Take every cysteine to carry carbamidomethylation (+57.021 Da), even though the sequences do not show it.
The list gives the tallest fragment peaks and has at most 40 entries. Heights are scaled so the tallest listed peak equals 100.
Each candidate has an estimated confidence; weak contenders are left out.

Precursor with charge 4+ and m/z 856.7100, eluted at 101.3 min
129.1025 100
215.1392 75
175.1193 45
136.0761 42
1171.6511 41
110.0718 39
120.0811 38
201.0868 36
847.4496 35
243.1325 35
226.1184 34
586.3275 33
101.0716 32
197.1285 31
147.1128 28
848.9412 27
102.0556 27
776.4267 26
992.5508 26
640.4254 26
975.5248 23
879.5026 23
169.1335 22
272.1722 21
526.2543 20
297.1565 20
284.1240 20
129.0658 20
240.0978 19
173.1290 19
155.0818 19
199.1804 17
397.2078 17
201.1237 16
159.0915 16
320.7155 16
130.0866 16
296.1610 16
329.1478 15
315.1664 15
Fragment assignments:
- 147.1128: y1 +K
- 776.4267: y7
- 847.4496: y8 +A
- 975.5248: y9 +Q
- 1171.6511: y11 +PV
- 586.3275: y11^2
- 848.9412: y16^2
- 243.1325: b2 +EL
- 129.1025: y1-H2O
- 130.0866: y1-NH3
- 296.1610: b3-H2O
- 102.0556: a1
- 215.1392: a2
- 284.1240: internal-PGE
- 297.1565: internal-GEK-H2O
- 315.1664: internal-GEK
- 329.1478: internal-AEQ
- 397.2078: internal-LPGE
- 526.2543: internal-PGELE
- 101.0716: imm. Q
Rank 1: ELAEQLGLSTGEKEKLPGELEPVQATQNKTGK with an M+1 precursor
Estimated probability: 0.60
Not ruled out: n/a
Observed mass: 3422.811 Da (M+1 peak)

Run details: The sample analysed here came from Homo sapiens. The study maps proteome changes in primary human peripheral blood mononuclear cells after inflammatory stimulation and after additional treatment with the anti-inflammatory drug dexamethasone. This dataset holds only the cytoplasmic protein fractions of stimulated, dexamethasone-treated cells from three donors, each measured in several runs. Experimental condition: material: peripheral blood mononuclear cells; treatment: inflammatory stimulation plus dexamethasone; extract: cytoplasmic proteins. Cleavage enzyme: trypsin. Fragmentation: HCD.